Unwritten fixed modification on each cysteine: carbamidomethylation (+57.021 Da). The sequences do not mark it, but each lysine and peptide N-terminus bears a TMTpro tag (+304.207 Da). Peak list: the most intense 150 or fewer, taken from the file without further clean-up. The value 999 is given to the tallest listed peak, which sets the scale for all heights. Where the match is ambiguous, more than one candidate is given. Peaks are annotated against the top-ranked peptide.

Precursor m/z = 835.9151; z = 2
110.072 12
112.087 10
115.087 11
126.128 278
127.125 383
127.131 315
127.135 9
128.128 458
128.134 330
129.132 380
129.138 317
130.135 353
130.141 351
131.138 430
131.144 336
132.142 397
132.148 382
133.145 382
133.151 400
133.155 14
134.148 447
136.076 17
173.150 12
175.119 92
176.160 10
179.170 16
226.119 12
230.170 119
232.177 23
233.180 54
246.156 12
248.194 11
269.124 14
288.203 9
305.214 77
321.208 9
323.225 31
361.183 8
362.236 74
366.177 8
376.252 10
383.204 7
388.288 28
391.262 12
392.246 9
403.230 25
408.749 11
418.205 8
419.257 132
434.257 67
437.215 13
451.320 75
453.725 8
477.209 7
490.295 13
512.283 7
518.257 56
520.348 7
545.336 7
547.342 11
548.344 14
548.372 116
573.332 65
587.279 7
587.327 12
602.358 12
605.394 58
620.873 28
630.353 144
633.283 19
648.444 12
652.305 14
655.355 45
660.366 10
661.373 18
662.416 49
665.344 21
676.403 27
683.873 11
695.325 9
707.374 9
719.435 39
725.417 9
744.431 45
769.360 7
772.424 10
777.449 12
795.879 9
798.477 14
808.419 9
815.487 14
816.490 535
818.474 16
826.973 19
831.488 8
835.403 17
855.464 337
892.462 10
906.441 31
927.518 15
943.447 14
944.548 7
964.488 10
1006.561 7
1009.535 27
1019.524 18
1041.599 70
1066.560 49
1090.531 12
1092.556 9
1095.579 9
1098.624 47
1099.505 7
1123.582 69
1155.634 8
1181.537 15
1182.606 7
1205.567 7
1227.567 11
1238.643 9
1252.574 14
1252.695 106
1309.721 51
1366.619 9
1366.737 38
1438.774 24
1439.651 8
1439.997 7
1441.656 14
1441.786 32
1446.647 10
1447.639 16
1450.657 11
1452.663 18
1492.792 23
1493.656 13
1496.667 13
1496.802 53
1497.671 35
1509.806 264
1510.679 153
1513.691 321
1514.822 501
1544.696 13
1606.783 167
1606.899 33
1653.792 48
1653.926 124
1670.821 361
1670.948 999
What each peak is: 128.128 (reporter), 134.148 (reporter), 131.138 (reporter), 133.151 (reporter), 132.142 (reporter), 127.125 (reporter), 132.148 (reporter), 133.145 (reporter), 129.132 (reporter), 1670.821 (prec), 130.135 (reporter), 130.141 (reporter), 131.144 (reporter), 128.134 (reporter), 129.138 (reporter), 127.131 (reporter), 126.128 (reporter), 419.257 (b1), 175.119 (y1), 305.214 (whole tag), 906.441 (b6), 1019.524 (b7), 136.076 (Y immonium), 1181.537 (y10), 133.155 (reporter), 1252.574 (y11), 652.305 (y5), 490.295 (b2), 391.262 (a1), 112.087 (R-NH3 immonium), 964.488 (y8), 127.135 (reporter), 361.183 (y3)
Peptide candidates: {"NAGCQAIYQGER": "high"}
Molecular formula: C63[13C]7H112N20[15N]2O23S | Calculated mass: 1669.8167 Da | Bonds covered: 7 of 11 | Source protein: Integrin beta-1-binding protein 2 (ITGB1BP2, A0A9F2NQH6) | Location: 157-168 | Taxon: Python bivittatus | Precursor neutral mass: 1669.816 Da

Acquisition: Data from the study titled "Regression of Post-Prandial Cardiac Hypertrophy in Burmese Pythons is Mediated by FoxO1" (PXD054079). Organism: Python bivittatus. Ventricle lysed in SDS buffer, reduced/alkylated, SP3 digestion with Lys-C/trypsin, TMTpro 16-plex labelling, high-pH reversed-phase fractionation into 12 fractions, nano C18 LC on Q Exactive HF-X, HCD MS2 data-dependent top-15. Sample details: material: heart ventricle tissue; mixed: pooled feeding timepoints (TMT multiplex). The peptides result from digestion with trypsin. Which instrument? Q Exactive HF-X. Multiply charged fragments may be listed at their singly charged m/z, since the data were charge-deconvoluted.